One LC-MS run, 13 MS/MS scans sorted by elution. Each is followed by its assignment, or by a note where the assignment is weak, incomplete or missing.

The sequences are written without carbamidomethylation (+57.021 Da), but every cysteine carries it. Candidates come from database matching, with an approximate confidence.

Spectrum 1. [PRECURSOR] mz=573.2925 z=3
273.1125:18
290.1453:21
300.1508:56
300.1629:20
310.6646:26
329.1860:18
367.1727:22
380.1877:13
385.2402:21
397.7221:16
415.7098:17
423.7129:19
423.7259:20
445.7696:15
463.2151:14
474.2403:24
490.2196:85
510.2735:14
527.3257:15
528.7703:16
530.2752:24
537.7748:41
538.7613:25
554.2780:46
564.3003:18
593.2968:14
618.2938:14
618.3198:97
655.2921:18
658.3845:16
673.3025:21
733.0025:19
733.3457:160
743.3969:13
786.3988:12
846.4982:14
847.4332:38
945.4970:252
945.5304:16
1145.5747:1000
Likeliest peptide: SANGIAANAWTTTQRR
How sure: 0.25
Precursor neutral mass: 1716.856 Da
Explained peaks: y8 2+ = 510.2735

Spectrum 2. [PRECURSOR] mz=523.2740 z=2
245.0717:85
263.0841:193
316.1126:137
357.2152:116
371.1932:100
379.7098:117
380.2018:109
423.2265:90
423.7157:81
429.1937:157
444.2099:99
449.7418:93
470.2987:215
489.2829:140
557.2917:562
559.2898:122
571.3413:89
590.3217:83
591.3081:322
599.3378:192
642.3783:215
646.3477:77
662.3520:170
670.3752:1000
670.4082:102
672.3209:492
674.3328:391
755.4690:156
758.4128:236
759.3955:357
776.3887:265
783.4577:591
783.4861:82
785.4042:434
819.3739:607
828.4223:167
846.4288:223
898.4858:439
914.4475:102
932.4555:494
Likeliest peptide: ILKDEAIDE
How sure: 0.99
Mods: none; Calculated mass: 1044.5339 Da; Matched intensity: 50%; Bond coverage: 7 of 8; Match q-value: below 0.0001; Precursor neutral mass: 1044.533 Da
Explained peaks: b6 = 670.3752, y7 = 819.3739, b7 = 783.4577, y8 = 932.4555, b8 = 898.4858, b4 = 470.2987, a6 = 642.3783, y2 = 263.0841, b5 = 599.3378, y4-H2O = 429.1937, a7 = 755.4690, int. DEA = 316.1126, int. LKD = 357.2152, y8-H2O = 914.4475, int. KDEA = 444.2099, b8 2+ = 449.7418, a5 = 571.3413

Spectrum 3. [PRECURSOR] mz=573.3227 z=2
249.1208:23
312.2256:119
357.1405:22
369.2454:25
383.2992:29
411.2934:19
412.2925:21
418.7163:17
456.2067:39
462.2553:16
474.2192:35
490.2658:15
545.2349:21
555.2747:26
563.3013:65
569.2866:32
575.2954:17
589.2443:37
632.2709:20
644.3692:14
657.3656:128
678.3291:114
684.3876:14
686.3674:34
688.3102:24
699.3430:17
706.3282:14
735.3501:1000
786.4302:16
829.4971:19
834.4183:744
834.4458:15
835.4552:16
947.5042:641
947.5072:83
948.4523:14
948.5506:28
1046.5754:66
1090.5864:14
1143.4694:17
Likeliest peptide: VVIVGDTTVDK
How sure: 0.99
Mods: none; Calculated mass: 1144.6340 Da; Matched intensity: 78%; Bond coverage: 7 of 10; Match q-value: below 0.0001; Precursor neutral mass: 1144.631 Da
Explained peaks: y7 = 735.3501, y8 = 834.4183, y9 = 947.5042, b3 = 312.2256, y6 = 678.3291, y10 = 1046.5754, y5 = 563.3013, a4 = 383.2992, b4 = 411.2934, y4 = 462.2553, b7 = 684.3876

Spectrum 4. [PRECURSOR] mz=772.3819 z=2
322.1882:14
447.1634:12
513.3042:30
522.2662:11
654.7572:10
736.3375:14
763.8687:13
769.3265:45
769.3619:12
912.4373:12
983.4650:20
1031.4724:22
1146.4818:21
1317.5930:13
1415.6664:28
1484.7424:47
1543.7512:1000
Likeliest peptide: KVGLDYVSCSPYR
How sure: 0.90
Mods: only the fixed ones; Calculated mass: 1542.7501 Da; Matched intensity: 88%; Bond coverage: 5 of 12; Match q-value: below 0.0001; Precursor neutral mass: 1542.749 Da
Explained peaks: precursor = 1543.7512, y6 = 769.3265, b5 = 513.3042, y12 = 1415.6664, y8 = 1031.4724, y9 = 1146.4818, precursor-NH3 2+ = 763.8687, y4 = 522.2662

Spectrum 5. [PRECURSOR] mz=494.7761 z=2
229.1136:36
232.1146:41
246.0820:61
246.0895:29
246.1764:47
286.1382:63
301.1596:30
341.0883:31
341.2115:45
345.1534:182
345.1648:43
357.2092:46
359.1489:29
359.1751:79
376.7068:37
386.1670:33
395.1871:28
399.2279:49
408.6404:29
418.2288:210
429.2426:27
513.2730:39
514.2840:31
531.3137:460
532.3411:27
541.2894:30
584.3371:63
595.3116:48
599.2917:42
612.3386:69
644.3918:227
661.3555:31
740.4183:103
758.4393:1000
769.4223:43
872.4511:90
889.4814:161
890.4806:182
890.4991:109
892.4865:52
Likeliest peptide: VMNIIGDVK
How sure: 0.99
Mods: none; Calculated mass: 987.5423 Da; Matched intensity: 72%; Bond coverage: 6 of 8; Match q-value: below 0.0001; Precursor neutral mass: 987.538 Da
Explained peaks: y7 = 758.4393, y5 = 531.3137, y6 = 644.3918, y4 = 418.2288, b3 = 345.1534, y8 isotope = 890.4806, y8 = 889.4814, y7-H2O = 740.4183, y8-NH3 = 872.4511, int. MNI = 359.1751, int. IGD = 286.1382, y2 = 246.1764, y5-NH3 = 514.2840, int. MN = 246.0895

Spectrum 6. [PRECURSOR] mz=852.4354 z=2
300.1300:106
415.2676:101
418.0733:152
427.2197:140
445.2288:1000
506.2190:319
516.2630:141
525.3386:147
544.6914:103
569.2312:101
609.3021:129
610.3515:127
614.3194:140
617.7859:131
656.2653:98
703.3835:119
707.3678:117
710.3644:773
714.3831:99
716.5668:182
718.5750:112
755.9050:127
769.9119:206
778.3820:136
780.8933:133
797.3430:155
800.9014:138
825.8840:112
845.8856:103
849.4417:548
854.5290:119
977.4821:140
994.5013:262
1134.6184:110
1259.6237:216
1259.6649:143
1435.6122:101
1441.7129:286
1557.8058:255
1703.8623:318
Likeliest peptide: ATHDALAGIGSPPAPTVE
How sure: 0.60
Precursor neutral mass: 1702.856 Da
Explained peaks: y4 = 445.2288, y7 = 710.3644, precursor = 1703.8623, b11 = 994.5013, b14 = 1259.6237, b17-H2O 2+ = 769.9119, y5 = 516.2630, y4-H2O = 427.2197, b6 = 609.3021

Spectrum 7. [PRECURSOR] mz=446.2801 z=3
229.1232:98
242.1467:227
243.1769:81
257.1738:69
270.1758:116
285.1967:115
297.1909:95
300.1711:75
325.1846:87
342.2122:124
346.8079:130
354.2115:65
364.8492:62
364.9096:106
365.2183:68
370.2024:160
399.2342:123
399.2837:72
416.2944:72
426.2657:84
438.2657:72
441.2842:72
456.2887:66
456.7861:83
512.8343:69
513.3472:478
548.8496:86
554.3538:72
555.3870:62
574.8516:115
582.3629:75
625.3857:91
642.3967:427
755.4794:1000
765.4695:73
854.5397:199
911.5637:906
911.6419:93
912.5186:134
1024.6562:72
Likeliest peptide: IGAALGVIEPLKR
How sure: 0.99
Mods: none; Calculated mass: 1335.8238 Da; Matched intensity: 60%; Bond coverage: 8 of 12; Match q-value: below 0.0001; Precursor neutral mass: 1335.818 Da
Explained peaks: y6 = 755.4794, y8 = 911.5637, y4 = 513.3472, y5 = 642.3967, b3 = 242.1467, y7 = 854.5397, y11-H2O 2+ = 574.8516, b5 = 426.2657, b7 = 582.3629, y3 = 416.2944, y9 = 1024.6562, y9 2+ = 512.8343, y8 2+ = 456.2887

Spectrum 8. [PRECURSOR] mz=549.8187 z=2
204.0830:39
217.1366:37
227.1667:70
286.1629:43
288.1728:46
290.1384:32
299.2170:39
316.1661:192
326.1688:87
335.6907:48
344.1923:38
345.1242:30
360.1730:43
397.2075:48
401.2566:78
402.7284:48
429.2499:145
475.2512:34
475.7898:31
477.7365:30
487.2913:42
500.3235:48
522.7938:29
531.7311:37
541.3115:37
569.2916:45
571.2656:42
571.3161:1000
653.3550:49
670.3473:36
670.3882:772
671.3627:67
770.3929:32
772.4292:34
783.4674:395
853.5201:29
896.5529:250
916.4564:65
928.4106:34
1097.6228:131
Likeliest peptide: MALIVPVEAR
How sure: 0.90
Mods: none; Calculated mass: 1097.6267 Da; Matched intensity: 74%; Bond coverage: 4 of 9; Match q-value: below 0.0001; Precursor neutral mass: 1097.623 Da
Explained peaks: y5 = 571.3161, y6 = 670.3882, y7 = 783.4674, y8 = 896.5529, b3 = 316.1661, b4 = 429.2499, int. PVE = 326.1688, a4 = 401.2566, y6-NH3 = 653.3550, y6 2+ = 335.6907, int. PVEA = 397.2075, a3 = 288.1728, y5 2+ = 286.1629, precursor-NH3 2+ = 541.3115, y9-NH3 2+ = 475.7898

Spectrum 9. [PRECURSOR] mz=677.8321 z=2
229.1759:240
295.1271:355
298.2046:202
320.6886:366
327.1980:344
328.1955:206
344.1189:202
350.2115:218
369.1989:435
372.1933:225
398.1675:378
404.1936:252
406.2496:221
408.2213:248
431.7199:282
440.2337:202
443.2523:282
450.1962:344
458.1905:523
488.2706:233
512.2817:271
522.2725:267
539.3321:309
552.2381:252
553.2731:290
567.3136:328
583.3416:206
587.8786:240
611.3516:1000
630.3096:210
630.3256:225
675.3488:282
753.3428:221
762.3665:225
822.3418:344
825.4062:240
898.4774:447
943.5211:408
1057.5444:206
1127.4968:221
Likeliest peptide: AALAANVAQSYFE
How sure: 0.85
Mods: none; Calculated mass: 1353.6565 Da; Matched intensity: 27%; Bond coverage: 5 of 12; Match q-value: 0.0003; Precursor neutral mass: 1353.650 Da
Explained peaks: b7 = 611.3516, y3 = 458.1905, int. SYF = 398.1675, y2 = 295.1271, b4 = 327.1980, int. AQSY = 450.1962, b6 = 512.2817

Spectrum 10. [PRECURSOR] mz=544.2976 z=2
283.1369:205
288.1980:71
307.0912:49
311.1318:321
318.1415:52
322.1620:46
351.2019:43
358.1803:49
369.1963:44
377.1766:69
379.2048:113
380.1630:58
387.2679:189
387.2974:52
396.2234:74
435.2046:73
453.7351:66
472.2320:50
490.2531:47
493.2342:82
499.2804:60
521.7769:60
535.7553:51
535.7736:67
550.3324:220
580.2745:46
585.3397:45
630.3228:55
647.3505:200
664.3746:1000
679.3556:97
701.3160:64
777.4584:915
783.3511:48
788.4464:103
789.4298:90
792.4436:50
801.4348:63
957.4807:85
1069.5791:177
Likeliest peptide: N[Ammonia-loss]GGVLNYVLR
How sure: 0.70
Precursor neutral mass: 1086.581 Da
Explained peaks: y5 = 664.3746, y6 = 777.4584, b4 = 311.1318, y4 = 550.3324, a4 = 283.1369, y5-NH3 = 647.3505, y3 = 387.2679, y2 = 288.1980, int. NYV = 377.1766, precursor-NH3 2+ = 535.7736, b7 = 701.3160, b8-NH3 = 783.3511

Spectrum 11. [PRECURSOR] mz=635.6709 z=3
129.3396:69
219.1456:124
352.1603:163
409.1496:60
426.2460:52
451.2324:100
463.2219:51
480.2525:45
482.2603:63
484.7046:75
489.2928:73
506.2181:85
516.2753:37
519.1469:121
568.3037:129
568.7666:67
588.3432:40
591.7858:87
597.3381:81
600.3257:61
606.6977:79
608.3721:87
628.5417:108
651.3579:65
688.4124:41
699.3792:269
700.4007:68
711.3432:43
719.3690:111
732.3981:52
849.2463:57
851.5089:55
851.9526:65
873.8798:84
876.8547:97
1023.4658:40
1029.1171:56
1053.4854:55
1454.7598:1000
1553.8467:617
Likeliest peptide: GFFVGPTLFDHVKPTSR
How sure: 0.70
Precursor neutral mass: 1903.991 Da
Explained peaks: y13 = 1454.7598, y14 = 1553.8467, y12 2+ = 699.3792, b3 = 352.1603, y13-NH3 2+ = 719.3690, b4 = 451.2324, y10 2+ = 600.3257, int. DHVK = 480.2525, int. PTLFDH = 711.3432, y5 = 588.3432

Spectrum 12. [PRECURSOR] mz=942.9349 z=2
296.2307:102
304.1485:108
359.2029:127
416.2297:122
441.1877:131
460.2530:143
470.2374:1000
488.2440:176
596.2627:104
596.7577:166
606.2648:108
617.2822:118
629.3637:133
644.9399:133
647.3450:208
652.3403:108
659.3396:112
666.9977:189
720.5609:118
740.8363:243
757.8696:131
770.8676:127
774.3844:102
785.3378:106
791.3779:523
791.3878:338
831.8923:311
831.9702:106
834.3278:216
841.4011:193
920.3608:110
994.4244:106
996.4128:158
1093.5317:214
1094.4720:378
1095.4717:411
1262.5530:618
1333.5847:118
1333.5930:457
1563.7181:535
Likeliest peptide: AGVTCAGGCFIPAAFTVAD
How sure: 0.85
Mods: only the fixed ones; Calculated mass: 1883.8546 Da; Matched intensity: 36%; Bond coverage: 5 of 18; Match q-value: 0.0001; Precursor neutral mass: 1883.855 Da
Explained peaks: b13 = 1262.5530, b16-H2O = 1563.7181, b14 = 1333.5930, b11 isotope = 1095.4717, b11 = 1094.4720, y8 = 791.3878, b9 = 834.3278, int. PAAFT = 488.2440, y3 = 304.1485

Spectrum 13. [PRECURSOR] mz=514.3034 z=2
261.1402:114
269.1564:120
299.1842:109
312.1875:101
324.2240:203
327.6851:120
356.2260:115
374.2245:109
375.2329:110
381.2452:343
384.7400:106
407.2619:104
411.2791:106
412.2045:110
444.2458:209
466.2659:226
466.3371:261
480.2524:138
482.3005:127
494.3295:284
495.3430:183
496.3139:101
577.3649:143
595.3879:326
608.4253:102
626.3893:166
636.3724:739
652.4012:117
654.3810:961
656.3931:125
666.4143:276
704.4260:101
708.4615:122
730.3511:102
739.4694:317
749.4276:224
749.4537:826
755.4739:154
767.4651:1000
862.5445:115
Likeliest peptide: not identified
Precursor neutral mass: 1026.592 Da

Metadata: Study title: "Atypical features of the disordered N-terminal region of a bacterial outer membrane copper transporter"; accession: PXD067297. Species of origin: Caulobacter vibrioides NA1000. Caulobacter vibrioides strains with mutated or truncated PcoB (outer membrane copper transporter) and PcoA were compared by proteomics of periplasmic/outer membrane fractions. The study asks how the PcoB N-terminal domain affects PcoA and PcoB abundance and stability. Sample details: strain: NA1000; medium: PYE. The digestion used trypsin. Source instrument: timsTOF Pro.